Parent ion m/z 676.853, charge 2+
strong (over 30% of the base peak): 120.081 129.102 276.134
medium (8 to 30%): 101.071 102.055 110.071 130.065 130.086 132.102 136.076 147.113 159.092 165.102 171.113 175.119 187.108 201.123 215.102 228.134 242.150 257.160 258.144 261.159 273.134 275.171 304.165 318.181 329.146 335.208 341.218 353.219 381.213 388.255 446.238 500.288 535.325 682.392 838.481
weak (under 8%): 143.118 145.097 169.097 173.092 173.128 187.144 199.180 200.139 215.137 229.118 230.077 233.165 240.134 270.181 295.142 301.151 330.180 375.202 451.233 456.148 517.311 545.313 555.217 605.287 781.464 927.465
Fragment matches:
120.08	F immonium
129.10	y1-H2O
159.09	W immonium
838.48	y7
147.11	y1
215.10	b2
101.07	Q immonium
329.15	b3
682.39	y5
258.14	y2-NH3
187.11	a2
275.17	y2
388.26	y3
130.09	y1-NH3
304.17	internal-GVF
535.33	y4
257.16	y2-H2O
451.23	internal-GVFF
517.31	y4-H2O
781.46	y6
301.15	a3
555.22	b5-NH3
Proposed sequence: VDNWGVFFLQK
Probability correct: 99%
Other possibilities: nothing close
Modified residues: none
Calculated mass: 1351.6925 Da
Matched intensity: 48%
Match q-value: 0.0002
From protein: Centrosome-associated zinc finger protein Cp190 (Cp190, Q24478)
Position in protein: 9-19
Organism: Drosophila melanogaster
Precursor neutral mass: 1351.691 Da

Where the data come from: This sample is of Drosophila melanogaster origin. The proteins underwent trypsin digestion. The spectra come from Q Exactive, and fragmentation was by HCD.